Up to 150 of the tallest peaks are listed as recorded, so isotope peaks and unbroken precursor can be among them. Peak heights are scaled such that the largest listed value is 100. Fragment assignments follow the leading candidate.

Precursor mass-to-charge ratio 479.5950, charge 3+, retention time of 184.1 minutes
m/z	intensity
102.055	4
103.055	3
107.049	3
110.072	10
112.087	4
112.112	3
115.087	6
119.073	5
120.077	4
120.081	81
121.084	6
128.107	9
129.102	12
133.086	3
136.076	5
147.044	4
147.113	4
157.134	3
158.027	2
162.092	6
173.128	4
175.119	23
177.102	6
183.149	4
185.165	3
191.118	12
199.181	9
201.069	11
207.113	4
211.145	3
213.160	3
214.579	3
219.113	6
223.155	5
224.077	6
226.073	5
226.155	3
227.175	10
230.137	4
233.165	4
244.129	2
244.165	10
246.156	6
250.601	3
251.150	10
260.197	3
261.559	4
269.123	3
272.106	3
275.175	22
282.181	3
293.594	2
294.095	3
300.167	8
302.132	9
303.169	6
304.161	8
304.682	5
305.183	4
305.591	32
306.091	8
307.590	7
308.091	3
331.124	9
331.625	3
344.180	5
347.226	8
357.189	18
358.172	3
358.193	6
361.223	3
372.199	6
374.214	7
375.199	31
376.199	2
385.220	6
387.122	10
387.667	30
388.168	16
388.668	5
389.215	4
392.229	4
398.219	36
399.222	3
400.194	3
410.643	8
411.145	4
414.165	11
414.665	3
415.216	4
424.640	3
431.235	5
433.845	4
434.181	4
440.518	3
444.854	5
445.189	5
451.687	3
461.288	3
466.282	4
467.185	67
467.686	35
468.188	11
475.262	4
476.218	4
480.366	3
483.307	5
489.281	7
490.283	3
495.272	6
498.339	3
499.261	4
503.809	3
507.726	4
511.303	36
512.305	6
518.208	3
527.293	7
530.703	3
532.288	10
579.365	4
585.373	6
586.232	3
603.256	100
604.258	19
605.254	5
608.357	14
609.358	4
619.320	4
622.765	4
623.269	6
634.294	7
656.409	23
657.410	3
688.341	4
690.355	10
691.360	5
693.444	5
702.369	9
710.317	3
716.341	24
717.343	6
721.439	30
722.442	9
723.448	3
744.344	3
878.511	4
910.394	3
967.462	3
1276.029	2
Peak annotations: 175.119 -> y1, 304.161 -> y2, 375.199 -> y3, 603.256 -> y4, 302.132 -> y4^2, 716.341 -> y5, 415.216 -> y6^2, 398.219 -> b3, 511.303 -> b4, 608.357 -> b5, 304.682 -> b5^2, 721.439 -> b6, 361.223 -> b6^2, 357.189 -> y3-18, 358.172 -> y3-17, 586.232 -> y4-17, 233.165 -> a2, 483.307 -> a4, 693.444 -> a6, 183.149 -> internal IP-28, 199.181 -> internal LI-28, 211.145 -> internal IP, 223.155 -> internal IH-28, 227.175 -> internal LI, 251.150 -> internal IH, 461.288 -> internal IHIP, 102.055 -> imm E, 110.072 -> imm H, 112.087 -> imm R-17, 120.081 -> imm F, 121.084 -> imm F isotope, 305.183 -> b5^2 isotope, 358.193 -> y3-18 isotope, 376.199 -> y3 isotope, 399.222 -> b3 isotope, 512.305 -> b4 isotope, 604.258 -> y4 isotope, 609.358 -> b5 isotope, 717.343 -> y5 isotope, 722.442 -> b6 isotope, 723.448 -> b6 2nd isotope
Top hit: FIHIPLIC(nem)AER
Estimated confidence: high, 99%
Mods: N-ethylmaleimide on C8; Monoisotopic mass: 1435.7646 Da; Precursor mass error: -1.0 ppm; Matched intensity: 44%; Bond coverage: 8 of 10; Protein: Signal recognition particle subunit SRP68 (Srp68, Q9VSS2); Position in protein: 98-108; Protein's organism: Drosophila melanogaster; Measured neutral mass: 1435.763 Da

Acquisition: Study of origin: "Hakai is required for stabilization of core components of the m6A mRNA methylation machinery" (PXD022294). The sample analysed here came from Drosophila melanogaster. Conditions of this sample: strain: S2R+; material: cells; genotype: control knockdown (lacZ dsRNA). The proteins underwent trypsin digestion. Measured on Q Exactive Plus (HCD).